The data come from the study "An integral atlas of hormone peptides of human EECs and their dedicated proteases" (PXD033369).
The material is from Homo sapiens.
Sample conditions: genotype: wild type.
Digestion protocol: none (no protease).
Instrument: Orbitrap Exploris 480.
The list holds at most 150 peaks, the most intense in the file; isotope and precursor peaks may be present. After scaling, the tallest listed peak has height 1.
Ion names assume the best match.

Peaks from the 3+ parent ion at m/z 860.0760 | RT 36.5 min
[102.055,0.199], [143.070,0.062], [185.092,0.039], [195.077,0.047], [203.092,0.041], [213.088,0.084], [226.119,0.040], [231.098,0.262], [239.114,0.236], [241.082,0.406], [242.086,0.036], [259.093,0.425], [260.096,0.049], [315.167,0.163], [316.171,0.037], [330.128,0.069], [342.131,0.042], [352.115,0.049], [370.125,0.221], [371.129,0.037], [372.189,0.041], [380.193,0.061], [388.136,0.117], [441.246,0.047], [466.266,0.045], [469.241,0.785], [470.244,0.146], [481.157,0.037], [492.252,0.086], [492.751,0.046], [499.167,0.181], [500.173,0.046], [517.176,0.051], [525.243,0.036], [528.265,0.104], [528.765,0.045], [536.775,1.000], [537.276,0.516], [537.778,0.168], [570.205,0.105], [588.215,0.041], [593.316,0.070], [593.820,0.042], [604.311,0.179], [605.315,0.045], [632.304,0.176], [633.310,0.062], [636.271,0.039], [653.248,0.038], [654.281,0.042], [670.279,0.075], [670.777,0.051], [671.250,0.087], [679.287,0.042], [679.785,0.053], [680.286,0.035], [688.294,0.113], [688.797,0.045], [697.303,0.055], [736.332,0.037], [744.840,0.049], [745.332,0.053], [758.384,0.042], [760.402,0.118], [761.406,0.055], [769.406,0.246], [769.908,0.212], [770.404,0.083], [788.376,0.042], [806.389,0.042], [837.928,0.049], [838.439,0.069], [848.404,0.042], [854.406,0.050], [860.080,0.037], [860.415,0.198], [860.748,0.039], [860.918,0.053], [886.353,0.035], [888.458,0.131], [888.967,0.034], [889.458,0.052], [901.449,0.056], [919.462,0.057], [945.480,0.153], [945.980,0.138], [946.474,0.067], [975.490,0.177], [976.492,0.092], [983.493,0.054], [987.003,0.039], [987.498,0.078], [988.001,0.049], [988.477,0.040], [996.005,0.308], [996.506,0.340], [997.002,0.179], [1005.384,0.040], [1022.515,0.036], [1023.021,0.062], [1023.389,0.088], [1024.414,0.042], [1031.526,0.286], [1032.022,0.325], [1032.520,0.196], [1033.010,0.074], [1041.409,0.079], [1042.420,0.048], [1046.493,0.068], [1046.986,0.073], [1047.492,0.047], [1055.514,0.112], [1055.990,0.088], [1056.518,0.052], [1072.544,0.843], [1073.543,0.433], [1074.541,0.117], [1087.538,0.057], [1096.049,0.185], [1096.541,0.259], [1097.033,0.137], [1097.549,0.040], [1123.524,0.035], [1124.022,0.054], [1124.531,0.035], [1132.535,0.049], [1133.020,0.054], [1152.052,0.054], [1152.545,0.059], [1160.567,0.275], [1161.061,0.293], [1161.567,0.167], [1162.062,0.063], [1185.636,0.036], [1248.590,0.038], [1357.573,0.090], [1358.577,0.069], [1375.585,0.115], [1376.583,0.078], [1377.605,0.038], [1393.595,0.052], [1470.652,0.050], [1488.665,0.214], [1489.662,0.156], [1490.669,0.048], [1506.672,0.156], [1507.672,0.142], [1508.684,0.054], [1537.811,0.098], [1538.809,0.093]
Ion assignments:
- 315.167: y3
- 372.189: y4
- 469.241: y5
- 632.304: y6
- 760.402: y7
- 888.458: y8
- 975.490: y9
- 1072.544: y10
- 536.775: y10²⁺
- 1185.636: y11
- 593.316: y11²⁺
- 1537.811: y15
- 769.406: y15²⁺
- 837.928: y16²⁺
- 945.480: y18²⁺
- 996.005: y19²⁺
- 1031.526: y20²⁺
- 1096.049: y21²⁺
- 1160.567: y22²⁺
- 259.093: b2
- 388.136: b3
- 517.176: b4
- 588.215: b5
- 1041.409: b9
- 1393.595: b13
- 697.303: b13²⁺
- 1506.672: b14
- 1132.535: b21²⁺
- 1055.514: y10-NH3
- 528.265: y10-NH3²⁺
- 987.003: y19-H2O²⁺
- 987.498: y19-NH3²⁺
- 1022.515: y20-H2O²⁺
- 1087.538: y21-NH3²⁺
- 1152.052: y22-NH3²⁺
- 241.082: b2-H2O
- 370.125: b3-H2O
- 499.167: b4-H2O
- 570.205: b5-H2O
- 671.250: b6-H2O
- 1375.585: b13-H2O
- 688.294: b13-H2O²⁺
- 1488.665: b14-H2O
- 744.840: b14-H2O²⁺
- 745.332: b14-NH3²⁺
- 1046.493: b19-H2O²⁺
- 1123.524: b21-H2O²⁺
- 1124.022: b21-NH3²⁺
- 102.055: a1
- 231.098: a2
- 854.406: precursor-NH3³⁺
- 860.080: precursor³⁺
- 185.092: internal PS
- 226.119: internal PQ
- 239.114: internal TH
- 330.128: internal EEA
- 380.193: internal PGPQ
- 441.246: internal PSQK
- 466.266: internal PPASL
- 604.311: internal PSQKY
- 242.086: b2-H2O 13C
- 260.096: b2 13C
- 316.171: y3 13C
- 371.129: b3-H2O 13C
- 470.244: y5 13C
- 500.173: b4-H2O 13C
- 528.765: y10-NH3²⁺ 13C
- 537.276: y10²⁺ 13C
- 537.778: y10²⁺ 13C2
- 593.820: y11²⁺ 13C
- 605.315: internal PSQKY 13C
- 633.310: y6 13C
- 688.797: b13-H2O²⁺ 13C
- 761.406: y7 13C
- 769.908: y15²⁺ 13C
- 770.404: y15²⁺ 13C2
- 889.458: y8 13C
- 945.980: y18²⁺ 13C
- 946.474: y18²⁺ 13C2
- 976.492: y9 13C
- 988.001: y19-NH3²⁺ 13C
- 996.506: y19²⁺ 13C
- 997.002: y19²⁺ 13C2
- 1023.021: y20-H2O²⁺ 13C
- 1032.022: y20²⁺ 13C
- 1032.520: y20²⁺ 13C2
- 1042.420: b9 13C
- 1046.986: b19-H2O²⁺ 13C
- 1047.492: b19-H2O²⁺ 13C2
- 1056.518: y10-NH3 13C
- 1073.543: y10 13C
- 1074.541: y10 13C2
- 1096.541: y21²⁺ 13C
- 1124.531: b21-NH3²⁺ 13C
- 1152.545: y22-NH3²⁺ 13C
- 1161.061: y22²⁺ 13C
- 1161.567: y22²⁺ 13C2
- 1162.062: y22²⁺ 13C3
- 1376.583: b13-H2O 13C
- 1489.662: b14-H2O 13C
- 1490.669: b14-H2O 13C2
- 1507.672: b14 13C
- 1508.684: b14 13C2
- 1538.809: y15 13C
Leading candidate: EEEEATNTHPPASLPSQKYPGPQA
Probability: 0.99
Chemical formula: C111H168N30O41; Calculated mass: 2577.1983 Da; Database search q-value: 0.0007; Taxon: Homo sapiens; Neutral mass: 2577.206 Da; Order not fixed by the main ion series: N7-T8, P10-S13, P22-A24